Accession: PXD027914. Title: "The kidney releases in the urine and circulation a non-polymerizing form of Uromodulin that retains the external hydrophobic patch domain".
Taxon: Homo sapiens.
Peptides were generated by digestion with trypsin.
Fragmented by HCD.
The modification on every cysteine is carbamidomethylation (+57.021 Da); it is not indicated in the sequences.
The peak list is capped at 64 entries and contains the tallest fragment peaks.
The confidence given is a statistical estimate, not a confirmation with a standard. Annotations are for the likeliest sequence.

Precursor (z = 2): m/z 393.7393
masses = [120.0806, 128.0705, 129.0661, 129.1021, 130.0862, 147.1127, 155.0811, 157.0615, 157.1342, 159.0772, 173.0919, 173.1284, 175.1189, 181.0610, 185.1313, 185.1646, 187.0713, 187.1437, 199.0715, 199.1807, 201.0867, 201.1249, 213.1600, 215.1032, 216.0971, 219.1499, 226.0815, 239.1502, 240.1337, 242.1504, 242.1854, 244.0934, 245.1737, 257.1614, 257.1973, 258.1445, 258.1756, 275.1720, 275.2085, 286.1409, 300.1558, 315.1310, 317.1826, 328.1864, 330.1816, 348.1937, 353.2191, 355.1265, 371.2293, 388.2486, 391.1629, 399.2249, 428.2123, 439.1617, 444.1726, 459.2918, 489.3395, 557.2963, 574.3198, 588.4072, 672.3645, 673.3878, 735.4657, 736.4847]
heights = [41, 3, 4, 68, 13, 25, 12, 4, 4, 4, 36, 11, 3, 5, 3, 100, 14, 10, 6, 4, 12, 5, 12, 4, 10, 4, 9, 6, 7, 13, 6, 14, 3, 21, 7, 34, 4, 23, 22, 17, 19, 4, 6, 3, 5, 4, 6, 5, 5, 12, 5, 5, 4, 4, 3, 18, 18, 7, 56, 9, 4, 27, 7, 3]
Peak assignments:
147.11 → y1
275.17 → y2
459.29 → y4
574.32 → y5
673.39 → y6
213.16 → b2
328.19 → b3
399.22 → b4
129.10 → y1-H2O
130.09 → y1-NH3
257.16 → y2-H2O
258.14 → y2-NH3
371.23 → y3-NH3
557.30 → y5-NH3
185.16 → a2
159.08 → internal-DA-CO
187.07 → internal-DA
215.10 → internal-VD
242.15 → internal-LQ
286.14 → internal-VDA
300.16 → internal-DAL
428.21 → internal-DALQ
Possible sequences:
#1 LVDALQK (99%)
Theoretical neutral mass: 785.4647 Da
Matched intensity: 58%
Bonds covered: 6 of 6
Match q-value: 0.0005
Species: Homo sapiens
Measured neutral mass: 785.464 Da
Cleavage: one end was not made by the enzyme
Order not shown by the fragments: none